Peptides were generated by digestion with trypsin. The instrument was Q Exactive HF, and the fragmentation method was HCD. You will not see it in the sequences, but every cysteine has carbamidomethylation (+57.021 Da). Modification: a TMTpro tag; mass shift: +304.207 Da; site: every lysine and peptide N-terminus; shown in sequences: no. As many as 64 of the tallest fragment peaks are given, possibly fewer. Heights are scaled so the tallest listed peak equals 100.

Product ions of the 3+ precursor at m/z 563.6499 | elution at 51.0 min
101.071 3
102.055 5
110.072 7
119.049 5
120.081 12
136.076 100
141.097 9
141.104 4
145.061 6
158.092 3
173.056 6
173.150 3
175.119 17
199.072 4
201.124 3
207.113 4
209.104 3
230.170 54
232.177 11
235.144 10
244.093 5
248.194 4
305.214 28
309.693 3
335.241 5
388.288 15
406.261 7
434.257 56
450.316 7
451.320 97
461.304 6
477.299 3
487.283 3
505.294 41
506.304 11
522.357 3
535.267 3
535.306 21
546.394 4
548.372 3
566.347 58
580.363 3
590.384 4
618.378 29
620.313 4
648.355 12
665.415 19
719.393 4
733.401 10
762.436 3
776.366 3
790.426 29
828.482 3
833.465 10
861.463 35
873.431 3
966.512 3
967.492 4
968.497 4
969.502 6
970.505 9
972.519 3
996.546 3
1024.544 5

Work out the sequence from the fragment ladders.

The precursor at m/z 563.6499, charge 3+, has a neutral mass of 1687.928 Da.

The y ladder begins at 19.018 (water plus a proton) and is read from the C-terminus:
y1 451.320: +432.302 = K(+304.21)
y2 566.347: +115.027 = D
y3 665.415: +99.068 = V
y4 828.482: +163.067 = Y
MH+ minus the last y ion: 860.45 = a gap, not read here

The b ions, taken from the N-terminus, build up from a proton (1.007):
b1 434.257: +433.250 = E with the terminal +304.21
b2 505.294: +71.037 = A
b3 618.378: +113.084 = L/I
b4 733.401: +115.023 = D
b5 790.426: +57.025 = G
b6 861.463: +71.037 = A

The spectrum is assigned to EAIDGAYVDK, calculated mass 1687.928 Da. Caveat: nothing in these steps tells L from I.

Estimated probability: 0.99
Peak labels:
102.055	imm E
136.076	imm Y
145.061	internal-DG-CO
173.056	internal-DG
244.093	internal-DGA
305.214	intact tag
406.261	a1+
434.257	b1+
451.320	y1+
477.299	a2+
487.283	b2-H2O+
505.294	b2+
566.347	y2+
590.384	a3+
618.378	b3+
665.415	y3+
733.401	b4+
762.436	a5+
790.426	b5+
828.482	y4+
833.465	a6+
861.463	b6+